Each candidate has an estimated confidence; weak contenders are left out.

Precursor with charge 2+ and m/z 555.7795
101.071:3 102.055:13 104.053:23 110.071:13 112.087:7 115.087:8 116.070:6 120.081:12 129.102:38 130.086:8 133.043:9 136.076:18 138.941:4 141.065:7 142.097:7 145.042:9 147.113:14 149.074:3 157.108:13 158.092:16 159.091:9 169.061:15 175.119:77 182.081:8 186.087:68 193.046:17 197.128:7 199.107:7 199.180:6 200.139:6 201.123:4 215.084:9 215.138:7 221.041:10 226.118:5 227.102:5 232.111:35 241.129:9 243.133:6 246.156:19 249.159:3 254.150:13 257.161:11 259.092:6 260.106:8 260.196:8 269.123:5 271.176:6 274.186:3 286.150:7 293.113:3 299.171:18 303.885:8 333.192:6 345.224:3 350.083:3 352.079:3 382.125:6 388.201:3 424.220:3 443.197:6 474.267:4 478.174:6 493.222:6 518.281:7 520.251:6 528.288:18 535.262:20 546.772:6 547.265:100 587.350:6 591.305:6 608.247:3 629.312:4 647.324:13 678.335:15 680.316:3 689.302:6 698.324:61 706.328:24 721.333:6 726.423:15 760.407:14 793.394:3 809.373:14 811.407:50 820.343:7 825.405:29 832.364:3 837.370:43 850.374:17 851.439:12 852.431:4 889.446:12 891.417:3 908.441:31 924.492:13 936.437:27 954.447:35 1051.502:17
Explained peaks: y1+ (175.119); y2+ (274.186); y4+ (591.305); y5+ (678.335); y6+ (825.405); y7+ (954.447); b2+ (286.150); b4+ (520.251); b5+ (706.328); b6+ (837.370); b7+ (936.437); y1-H2O+ (157.108); y1-NH3+ (158.092); y2-NH3+ (257.161); y3-NH3+ (388.201); b2-NH3+ (269.123); b5-NH3+ (689.302); b6-NH3+ (820.343); a6+ (809.373); a7+ (908.441); precursor-H2O++ (546.772); precursor-NH3++ (547.265); E immonium (102.055); M immonium (104.053); R-NH3 immonium (112.087); F immonium (120.081); W immonium (159.091)
Ranking:
1. REFSWMVR	high
PTMs: none
Formula: C50H75N15O12S
Precursor mass error: +0.4 ppm
Intensity explained: 40%
Backbone bonds with an ion: 7 of 7
Order not shown by the fragments: none

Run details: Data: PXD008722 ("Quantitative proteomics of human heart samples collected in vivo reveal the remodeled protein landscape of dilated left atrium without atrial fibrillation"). The sample was taken from Homo sapiens. Sample details: material: right atrium biopsy; clinical group: mitral valve regurgitation; fraction: 4. Digestion protease: trypsin. Note that the data were acquired on Q Exactive with HCD fragmentation.